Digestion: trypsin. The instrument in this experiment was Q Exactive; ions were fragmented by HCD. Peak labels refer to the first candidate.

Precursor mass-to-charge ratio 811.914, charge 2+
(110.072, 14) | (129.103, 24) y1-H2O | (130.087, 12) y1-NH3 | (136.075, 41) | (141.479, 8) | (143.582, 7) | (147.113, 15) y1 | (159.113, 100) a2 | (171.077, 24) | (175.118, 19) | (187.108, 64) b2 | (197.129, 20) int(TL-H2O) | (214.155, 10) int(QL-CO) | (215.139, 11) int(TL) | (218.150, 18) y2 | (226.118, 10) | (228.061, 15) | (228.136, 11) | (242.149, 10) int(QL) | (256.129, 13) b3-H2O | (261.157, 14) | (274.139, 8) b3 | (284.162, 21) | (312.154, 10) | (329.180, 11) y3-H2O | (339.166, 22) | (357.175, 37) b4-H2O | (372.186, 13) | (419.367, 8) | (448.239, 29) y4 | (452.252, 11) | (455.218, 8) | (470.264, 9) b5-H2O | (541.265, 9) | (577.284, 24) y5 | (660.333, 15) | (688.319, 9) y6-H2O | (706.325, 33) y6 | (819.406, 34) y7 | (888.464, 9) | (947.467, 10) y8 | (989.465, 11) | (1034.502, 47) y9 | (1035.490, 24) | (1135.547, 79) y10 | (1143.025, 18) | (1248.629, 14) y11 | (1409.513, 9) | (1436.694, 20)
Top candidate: SVSTLTSQLEETEAK, probability 0.99
Mods: none; Calculated mass: 1621.8047 Da; Intensity explained: 63%; Cleavages seen: 12 of 14; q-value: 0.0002